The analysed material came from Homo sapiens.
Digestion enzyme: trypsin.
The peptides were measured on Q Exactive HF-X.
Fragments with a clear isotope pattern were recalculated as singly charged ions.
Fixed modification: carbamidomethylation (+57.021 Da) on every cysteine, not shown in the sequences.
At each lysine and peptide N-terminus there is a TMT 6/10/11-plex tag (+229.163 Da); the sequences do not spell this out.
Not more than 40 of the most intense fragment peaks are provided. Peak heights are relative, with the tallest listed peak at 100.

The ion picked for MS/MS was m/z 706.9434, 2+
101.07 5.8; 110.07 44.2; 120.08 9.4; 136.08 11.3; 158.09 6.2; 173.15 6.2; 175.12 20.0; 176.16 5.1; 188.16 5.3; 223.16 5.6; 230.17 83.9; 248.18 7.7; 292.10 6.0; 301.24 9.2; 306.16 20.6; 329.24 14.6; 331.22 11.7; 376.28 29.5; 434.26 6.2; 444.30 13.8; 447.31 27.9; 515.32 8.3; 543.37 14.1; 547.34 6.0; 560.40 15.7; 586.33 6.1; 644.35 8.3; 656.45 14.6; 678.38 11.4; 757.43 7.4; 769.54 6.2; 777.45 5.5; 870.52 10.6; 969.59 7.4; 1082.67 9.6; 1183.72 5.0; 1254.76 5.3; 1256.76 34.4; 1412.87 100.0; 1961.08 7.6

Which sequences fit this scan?
TLVLIGAQGVGR 0.99

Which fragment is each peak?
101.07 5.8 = Q immonium; 110.07 44.2 = unknown; 120.08 9.4 = unknown; 136.08 11.3 = unknown; 158.09 6.2 = y1-NH3; 173.15 6.2 = unknown; 175.12 20.0 = y1; 176.16 5.1 = unknown; 188.16 5.3 = unknown; 223.16 5.6 = unknown; 230.17 83.9 = intact tag; 248.18 7.7 = unknown; 292.10 6.0 = unknown; 301.24 9.2 = unknown; 306.16 20.6 = unknown; 329.24 14.6 = unknown; 331.22 11.7 = b1; 376.28 29.5 = unknown; 434.26 6.2 = unknown; 444.30 13.8 = b2; 447.31 27.9 = unknown; 515.32 8.3 = unknown; 543.37 14.1 = b3; 547.34 6.0 = unknown; 560.40 15.7 = unknown; 586.33 6.1 = unknown; 644.35 8.3 = y7; 656.45 14.6 = b4; 678.38 11.4 = unknown; 757.43 7.4 = y8; 769.54 6.2 = b5; 777.45 5.5 = unknown; 870.52 10.6 = y9; 969.59 7.4 = y10; 1082.67 9.6 = b9; 1183.72 5.0 = unknown; 1254.76 5.3 = unknown; 1256.76 34.4 = unknown; 1412.87 100.0 = prec; 1961.08 7.6 = unknown

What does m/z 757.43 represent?
The signal at m/z 757.43 corresponds to y8, namely the last 8 residues (IGAQGVGR), charge 1+.

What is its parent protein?
Protein PALS2 (PALS2, Q9NZW5), residues 340 to 351 (other genes whose proteins hold it: 1).

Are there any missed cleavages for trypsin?
Missed cleavages: none.